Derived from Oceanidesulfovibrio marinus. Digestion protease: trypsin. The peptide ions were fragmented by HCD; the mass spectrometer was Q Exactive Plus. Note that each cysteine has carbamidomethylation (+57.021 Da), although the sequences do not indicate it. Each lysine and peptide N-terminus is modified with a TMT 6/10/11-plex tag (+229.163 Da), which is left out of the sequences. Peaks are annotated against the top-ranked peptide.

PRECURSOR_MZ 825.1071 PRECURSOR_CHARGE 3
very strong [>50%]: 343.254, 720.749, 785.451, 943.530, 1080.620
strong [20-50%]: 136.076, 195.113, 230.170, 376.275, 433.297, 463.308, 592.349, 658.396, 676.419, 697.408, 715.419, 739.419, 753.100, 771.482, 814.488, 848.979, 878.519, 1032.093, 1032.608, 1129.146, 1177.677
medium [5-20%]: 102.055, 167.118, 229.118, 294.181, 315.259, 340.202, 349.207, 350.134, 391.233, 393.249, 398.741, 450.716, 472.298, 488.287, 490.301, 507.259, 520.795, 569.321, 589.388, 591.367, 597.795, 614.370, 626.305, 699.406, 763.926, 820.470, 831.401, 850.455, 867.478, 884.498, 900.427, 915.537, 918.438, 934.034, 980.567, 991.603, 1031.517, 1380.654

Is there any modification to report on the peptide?
No, nothing to report.

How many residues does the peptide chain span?
Number of residues: 18.

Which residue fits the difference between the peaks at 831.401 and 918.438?
The interval measures 87.037 and matches serine (S), residue mass 87.032.

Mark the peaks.
imm E 102.055, imm Y 136.076, cleaved tag 230.170, y1+ 376.275, y2+ 463.308, y3+ 592.349, y4+ 739.419, b6+ 831.401, y5-NH3+ 850.455, y5+ 867.478, b7-H2O+ 900.427, b7+ 918.438, y6+ 980.567, b8+ 1031.517, b11+ 1380.654

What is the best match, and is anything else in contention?
1) QSEEGASLYGELLQFESK, probability 90%